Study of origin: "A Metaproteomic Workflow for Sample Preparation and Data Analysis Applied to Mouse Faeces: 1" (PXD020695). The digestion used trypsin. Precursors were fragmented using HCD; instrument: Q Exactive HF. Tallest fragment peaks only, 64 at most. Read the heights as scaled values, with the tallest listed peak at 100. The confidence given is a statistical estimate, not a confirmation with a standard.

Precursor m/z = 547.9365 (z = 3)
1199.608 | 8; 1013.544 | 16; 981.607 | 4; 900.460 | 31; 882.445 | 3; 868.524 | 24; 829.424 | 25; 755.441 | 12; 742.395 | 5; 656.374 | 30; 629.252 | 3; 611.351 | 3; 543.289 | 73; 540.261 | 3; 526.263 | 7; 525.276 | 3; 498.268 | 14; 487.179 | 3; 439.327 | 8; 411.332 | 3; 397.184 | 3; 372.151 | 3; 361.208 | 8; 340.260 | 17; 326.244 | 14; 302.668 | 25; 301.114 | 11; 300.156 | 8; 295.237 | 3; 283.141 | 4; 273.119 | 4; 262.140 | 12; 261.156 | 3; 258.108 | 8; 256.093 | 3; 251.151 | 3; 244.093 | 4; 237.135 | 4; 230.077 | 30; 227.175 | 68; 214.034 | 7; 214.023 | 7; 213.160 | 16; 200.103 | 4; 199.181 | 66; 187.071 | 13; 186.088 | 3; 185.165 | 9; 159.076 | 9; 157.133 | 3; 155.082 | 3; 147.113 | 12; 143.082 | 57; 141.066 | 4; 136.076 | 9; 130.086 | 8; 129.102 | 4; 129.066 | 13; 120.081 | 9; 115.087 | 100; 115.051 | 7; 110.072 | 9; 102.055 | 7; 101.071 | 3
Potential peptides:
1. AAGGDAGELASMLHVDK (confidence 99%)
PTMs: none | Chemical formula: C68H112N20O25S | Error: +3.0 ppm | Backbone bonds with an ion: 13 of 16 | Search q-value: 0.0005 | Precursor neutral mass: 1640.788 Da | Residues the ladder does not order: G4-D5, G7-E8
Fragment annotation: 102.06 is imm. E, 110.07 is imm. H, 115.09 is a2, 129.10 is y1-H2O, 130.09 is y1-NH3, 143.08 is b2, 147.11 is y1, 186.09 is internal AGG, 200.10 is b3, 230.08 is internal GGD, 244.09 is internal GDA, 258.11 is internal AGE, 262.14 is y2, 300.16 is internal GEL, 301.11 is internal AGGD, 361.21 is y3, 372.15 is b5, 498.27 is y4, 611.35 is y5, 629.25 is b8, 742.40 is y6, 829.42 is y7, 882.45 is y8-H2O, 900.46 is y8, 1013.54 is y9, 1199.61 is y11